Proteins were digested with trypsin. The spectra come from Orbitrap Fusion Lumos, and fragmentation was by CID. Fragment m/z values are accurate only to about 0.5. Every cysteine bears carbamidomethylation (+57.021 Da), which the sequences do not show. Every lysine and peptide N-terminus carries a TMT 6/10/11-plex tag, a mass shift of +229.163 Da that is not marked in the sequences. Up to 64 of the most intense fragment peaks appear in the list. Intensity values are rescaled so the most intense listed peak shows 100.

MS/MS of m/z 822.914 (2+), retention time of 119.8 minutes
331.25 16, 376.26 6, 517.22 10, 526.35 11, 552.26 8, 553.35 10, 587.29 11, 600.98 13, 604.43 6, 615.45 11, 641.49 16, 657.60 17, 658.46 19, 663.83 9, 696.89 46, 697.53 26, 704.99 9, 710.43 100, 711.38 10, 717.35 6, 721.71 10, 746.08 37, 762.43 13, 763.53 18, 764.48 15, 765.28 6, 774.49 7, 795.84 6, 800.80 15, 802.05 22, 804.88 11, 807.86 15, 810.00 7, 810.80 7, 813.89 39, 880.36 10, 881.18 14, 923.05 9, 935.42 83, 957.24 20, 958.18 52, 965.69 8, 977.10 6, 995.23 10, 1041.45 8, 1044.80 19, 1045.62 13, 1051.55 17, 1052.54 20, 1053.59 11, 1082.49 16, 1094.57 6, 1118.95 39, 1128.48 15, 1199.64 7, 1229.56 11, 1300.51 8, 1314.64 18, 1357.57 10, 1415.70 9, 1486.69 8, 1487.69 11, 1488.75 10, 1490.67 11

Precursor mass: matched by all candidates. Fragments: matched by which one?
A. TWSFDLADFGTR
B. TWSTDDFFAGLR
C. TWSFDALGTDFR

B.

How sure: 0.99
Marked peaks:
710.43 y6
1041.45 y9
1128.48 y10
1314.64 y11
331.25 b1
517.22 b2
604.43 b3
935.42 b6
1082.49 b7
1229.56 b8
1300.51 b9
1357.57 b10
813.89 prec-H2O^2
711.38 y6 iso1